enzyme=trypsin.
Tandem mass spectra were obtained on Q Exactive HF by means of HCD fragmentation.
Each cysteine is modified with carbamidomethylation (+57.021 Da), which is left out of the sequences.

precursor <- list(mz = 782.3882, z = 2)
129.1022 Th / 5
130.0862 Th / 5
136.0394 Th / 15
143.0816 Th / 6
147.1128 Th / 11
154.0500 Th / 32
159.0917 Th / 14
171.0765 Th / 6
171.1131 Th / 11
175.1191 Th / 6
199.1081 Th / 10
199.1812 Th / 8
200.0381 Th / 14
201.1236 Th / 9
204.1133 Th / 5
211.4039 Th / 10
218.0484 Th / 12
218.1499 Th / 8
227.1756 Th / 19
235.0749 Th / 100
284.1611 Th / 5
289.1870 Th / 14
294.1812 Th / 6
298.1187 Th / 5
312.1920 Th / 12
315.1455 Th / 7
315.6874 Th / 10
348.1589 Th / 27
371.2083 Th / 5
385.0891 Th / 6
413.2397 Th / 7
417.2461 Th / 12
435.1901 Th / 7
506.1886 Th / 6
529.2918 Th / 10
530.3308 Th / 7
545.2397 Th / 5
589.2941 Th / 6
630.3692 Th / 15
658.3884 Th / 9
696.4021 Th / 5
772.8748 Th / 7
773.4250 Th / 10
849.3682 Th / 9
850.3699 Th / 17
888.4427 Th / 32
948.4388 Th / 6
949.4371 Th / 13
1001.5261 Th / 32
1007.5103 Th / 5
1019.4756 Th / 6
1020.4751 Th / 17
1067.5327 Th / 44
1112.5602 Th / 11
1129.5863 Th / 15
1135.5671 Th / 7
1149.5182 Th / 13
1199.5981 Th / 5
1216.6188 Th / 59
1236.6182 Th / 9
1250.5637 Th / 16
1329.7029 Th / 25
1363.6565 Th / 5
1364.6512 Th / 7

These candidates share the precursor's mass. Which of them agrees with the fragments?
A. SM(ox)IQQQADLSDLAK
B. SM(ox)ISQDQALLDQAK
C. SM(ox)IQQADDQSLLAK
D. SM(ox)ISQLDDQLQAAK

Answer: D, SM(ox)ISQLDDQLQAAK.

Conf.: 99%
What each peak is: 129.1022 (y1-H2O), 130.0862 (y1-NH3), 143.0816 (int. AA), 147.1128 (y1), 171.0765 (b2-CH4SO), 201.1236 (y2-NH3), 218.1499 (y2), 235.0749 (b2), 284.1611 (b3-CH4SO), 289.1870 (y3), 348.1589 (b3), 417.2461 (y4), 435.1901 (b4), 530.3308 (y5), 545.2397 (b5-H2O), 658.3884 (y6), 888.4427 (y8), 1001.5261 (y9), 1112.5602 (y10-NH3), 1129.5863 (y10), 1199.5981 (y11-NH3), 1216.6188 (y11), 1329.7029 (y12)